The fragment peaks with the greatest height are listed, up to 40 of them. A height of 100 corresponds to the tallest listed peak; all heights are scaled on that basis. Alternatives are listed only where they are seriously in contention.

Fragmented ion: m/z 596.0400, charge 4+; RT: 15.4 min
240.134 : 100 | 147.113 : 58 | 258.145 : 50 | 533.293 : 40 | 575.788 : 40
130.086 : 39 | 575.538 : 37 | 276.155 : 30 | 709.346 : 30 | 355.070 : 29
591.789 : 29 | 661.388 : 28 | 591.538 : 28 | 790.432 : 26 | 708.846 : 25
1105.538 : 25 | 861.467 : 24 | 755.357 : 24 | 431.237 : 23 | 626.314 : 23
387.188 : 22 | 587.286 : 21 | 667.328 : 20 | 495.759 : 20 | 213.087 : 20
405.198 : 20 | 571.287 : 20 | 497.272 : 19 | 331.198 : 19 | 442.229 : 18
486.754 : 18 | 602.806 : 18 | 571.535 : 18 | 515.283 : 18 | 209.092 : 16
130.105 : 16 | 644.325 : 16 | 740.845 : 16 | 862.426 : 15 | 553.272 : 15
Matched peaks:
130.086: y(1)-NH3
147.113: y(1)
240.134: b(2)-H2O
258.145: b(2)
276.155: y(2)
331.198: y(5)++
387.188: b(6)++
405.198: y(3)
431.237: y(7)++
442.229: b(7)-H2O++
486.754: y(8)-H2O++
495.759: y(8)++
497.272: b(4)-H2O
515.283: b(4)
533.293: y(4)
553.272: y(9)++
591.538: precursor-H2O++++
591.789: precursor-NH3++++
602.806: y(10)++
626.314: b(5)-H2O
644.325: b(5)
661.388: y(5)
667.328: y(11)++
708.846: y(12)-CH4SO++
709.346: y(12)-CH4SO++ 13C
740.845: y(12)++
755.357: b(6)-H2O
790.432: y(6)
861.467: y(7)
1105.538: y(9)
Plausible peptides: {"EKKEEEKM(ox)EVDEAEKKEEK": 0.99}
PTMs: oxidation on M8
Error: -0.3 ppm
Bond coverage: 16 of 18
Protein match: 26S proteasome non-ATPase regulatory subunit 1 (PSMD1, Q99460)
Location: 847-865
Organism: Homo sapiens
Neutral mass: 2380.131 Da

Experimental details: Material from Homo sapiens was analysed. Experimental condition: clinical group: histologically normal; time: fetal; material: heart; extract: SDS-PAGE gel protein fractionation; method: gel fractionation, LTQ Orbitrap Velos; fraction: 09. The protein sample was treated with trypsin for digestion. Note that fragmentation was by HCD.